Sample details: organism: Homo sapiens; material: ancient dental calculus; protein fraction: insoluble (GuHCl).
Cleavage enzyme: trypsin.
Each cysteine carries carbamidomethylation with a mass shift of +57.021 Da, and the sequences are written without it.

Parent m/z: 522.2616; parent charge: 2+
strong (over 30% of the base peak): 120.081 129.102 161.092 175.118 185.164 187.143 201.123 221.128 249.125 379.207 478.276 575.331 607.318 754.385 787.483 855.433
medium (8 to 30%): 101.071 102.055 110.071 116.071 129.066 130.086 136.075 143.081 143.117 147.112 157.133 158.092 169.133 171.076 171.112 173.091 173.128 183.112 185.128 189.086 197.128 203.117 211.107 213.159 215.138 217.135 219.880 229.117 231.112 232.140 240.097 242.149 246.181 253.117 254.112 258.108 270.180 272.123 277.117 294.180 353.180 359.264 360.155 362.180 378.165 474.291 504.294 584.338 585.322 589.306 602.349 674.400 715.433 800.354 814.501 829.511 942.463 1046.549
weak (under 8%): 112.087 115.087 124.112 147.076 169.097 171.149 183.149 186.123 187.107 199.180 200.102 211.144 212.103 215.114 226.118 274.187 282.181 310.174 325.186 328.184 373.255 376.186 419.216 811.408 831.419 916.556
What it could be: {"TSTFEVFGR": "confident, 99%"}
Chemical formula: C47H70N12O15; Calculated monoisotopic mass: 1042.5084 Da; Matched intensity: 37%; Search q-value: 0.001; Neutral mass: 1042.509 Da; Order taken from the database: none
Interpreted peaks:
102.06 imm(E)
112.09 imm(R-NH3)
120.08 imm(F)
158.09 y1-NH3
161.09 a2
171.08 b2-H2O
175.12 y1
189.09 b2
215.11 y2-NH3
232.14 y2
272.12 b3-H2O
360.16 int. TFE-H2O
362.18 y3-NH3
376.19 int. FEV
378.17 int. TFE
379.21 y3
419.22 y7-H2O^2+
478.28 y4
589.31 y5-H2O
607.32 y5
754.39 y6
855.43 y7
942.46 y8